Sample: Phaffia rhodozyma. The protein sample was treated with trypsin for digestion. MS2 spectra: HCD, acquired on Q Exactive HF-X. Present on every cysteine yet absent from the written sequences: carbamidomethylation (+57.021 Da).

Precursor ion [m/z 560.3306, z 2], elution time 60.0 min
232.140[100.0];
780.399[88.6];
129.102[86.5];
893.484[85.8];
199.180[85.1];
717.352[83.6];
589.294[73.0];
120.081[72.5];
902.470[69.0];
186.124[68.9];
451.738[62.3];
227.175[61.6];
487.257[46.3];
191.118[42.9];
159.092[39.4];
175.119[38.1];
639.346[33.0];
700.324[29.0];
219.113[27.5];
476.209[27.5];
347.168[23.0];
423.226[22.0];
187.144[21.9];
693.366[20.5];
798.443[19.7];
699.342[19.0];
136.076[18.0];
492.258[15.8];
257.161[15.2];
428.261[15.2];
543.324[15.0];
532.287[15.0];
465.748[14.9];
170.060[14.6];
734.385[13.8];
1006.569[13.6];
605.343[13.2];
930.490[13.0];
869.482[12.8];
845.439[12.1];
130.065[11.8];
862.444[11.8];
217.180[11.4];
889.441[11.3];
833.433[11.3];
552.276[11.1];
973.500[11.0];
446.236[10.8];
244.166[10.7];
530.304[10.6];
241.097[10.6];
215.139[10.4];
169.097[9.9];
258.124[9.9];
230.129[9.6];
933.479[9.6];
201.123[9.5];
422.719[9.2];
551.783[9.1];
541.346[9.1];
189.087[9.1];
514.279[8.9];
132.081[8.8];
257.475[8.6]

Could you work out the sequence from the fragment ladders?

For the precursor at m/z 560.3306 in charge state 2+, the neutral mass is 1118.647 Da.

y ladder as read from the C-terminus, with water plus a proton (19.018) as the base:
y1 175.119: +156.101 = R
y ion 530.304: +355.185 = an unassigned stretch
y ion 693.366: +163.062 = Y
y ion 780.399: +87.033 = S
y ion 893.484: +113.085 = L/I
y ion 1006.569: +113.085 = L/I
From: last y ion; to: whole peptide (MH+); difference: 113.08 = L/I

The steps fix LLLSY{355.185}R, where a mass stands for residues that they leave open. L is written for L/I.

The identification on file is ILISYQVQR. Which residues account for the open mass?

355.185 = QVQ (calculated 355.186)
Calculated mass 1118.645 Da; observed 1118.647 Da.

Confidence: near certain, 99%
Annotated peaks: 136.08: Y immonium; 175.12: y_1; 199.18: a_2; 227.18: b_2; 530.30: y_4; 693.37: y_5; 780.40: y_6; 893.48: y_7; 1006.57: y_8
Looks chimeric with: WAQELGM[Oxidation]IR, charge 2, m/z 560.29; its peaks: 258.12: b_2; 492.26: y_4; 605.34: y_5; 734.39: y_6; 862.44: y_7; 933.48: y_8